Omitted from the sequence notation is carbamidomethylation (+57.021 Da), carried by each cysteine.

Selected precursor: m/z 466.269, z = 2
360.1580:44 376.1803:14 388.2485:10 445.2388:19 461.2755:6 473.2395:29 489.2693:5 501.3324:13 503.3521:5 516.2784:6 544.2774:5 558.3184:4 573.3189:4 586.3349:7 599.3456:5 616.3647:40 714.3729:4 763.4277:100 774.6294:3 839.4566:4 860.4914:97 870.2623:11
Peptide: APFDLIQK, 99%
Mods: none; Chemical formula: C44H70N10O12; Monoisotopic mass: 930.5175 Da; Bonds covered: 5 of 7; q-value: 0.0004; Protein: Apple domain-containing protein (P43SY_006178, A0AAD5M8I2); Residues: 92-99; Precursor neutral mass: 930.523 Da
Labelled peaks:
360.1580 44 unknown
376.1803 14 unknown
388.2485 10 y3+
445.2388 19 unknown
461.2755 6 unknown
473.2395 29 int(PFDL)
489.2693 5 int(FDLI)
501.3324 13 y4+
503.3521 5 unknown
516.2784 6 a5+
544.2774 5 b5+
558.3184 4 unknown
573.3189 4 unknown
586.3349 7 unknown
599.3456 5 y5-NH3+
616.3647 40 y5+
714.3729 4 int(PFDLIQ)
763.4277 100 y6+
774.6294 3 unknown
839.4566 4 unknown
860.4914 97 y7+
870.2623 11 unknown

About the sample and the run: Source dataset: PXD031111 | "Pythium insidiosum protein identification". organism=Pythium sp. PV So7. Sample conditions: strain: Pi-S; material: cell-free culture filtrate; medium: Sabouraud dextrose broth; time: 7 days; treatment: 37 °C (body temperature). The protease used was trypsin. Spectra were acquired on Bruker Daltonics micrOTOF series.